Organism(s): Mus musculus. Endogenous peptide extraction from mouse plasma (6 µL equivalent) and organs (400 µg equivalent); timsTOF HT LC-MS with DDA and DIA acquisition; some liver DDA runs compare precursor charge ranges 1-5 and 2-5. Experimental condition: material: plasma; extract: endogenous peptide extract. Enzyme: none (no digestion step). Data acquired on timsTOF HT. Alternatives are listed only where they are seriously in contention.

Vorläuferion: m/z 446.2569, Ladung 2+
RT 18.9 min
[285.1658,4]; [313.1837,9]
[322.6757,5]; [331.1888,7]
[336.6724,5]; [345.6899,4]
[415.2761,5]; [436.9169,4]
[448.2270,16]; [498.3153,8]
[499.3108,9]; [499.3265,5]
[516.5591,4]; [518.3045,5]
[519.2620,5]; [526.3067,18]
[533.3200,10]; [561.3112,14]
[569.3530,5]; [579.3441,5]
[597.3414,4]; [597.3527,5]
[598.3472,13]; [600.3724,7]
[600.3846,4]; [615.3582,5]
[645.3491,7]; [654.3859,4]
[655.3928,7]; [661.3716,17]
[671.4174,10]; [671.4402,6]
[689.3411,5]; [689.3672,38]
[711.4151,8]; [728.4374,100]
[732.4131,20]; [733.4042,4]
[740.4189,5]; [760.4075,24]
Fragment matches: 600.3846 is y5 | 671.4174 is y6 | 728.4374 is y7 | 448.2270 is b4 | 561.3112 is b5 | 689.3672 is b6 | 760.4075 is b7 | 313.1837 is y3-H2O | 654.3859 is y6-NH3 | 711.4151 is y7-NH3 | 336.6724 is b6-NH3^2 | 533.3200 is a5 | 661.3716 is a6 | 732.4131 is a7 | 285.1658 is int(GAR)
First choice: YGARIQAL 99%
Modifications: none
Backbone bonds with an ion: 7 of 7
Source protein: Catalase (Cat, P24270)
Protein's organism: Mus musculus
Precursor neutral mass: 890.499 Da
Order not shown by the fragments: none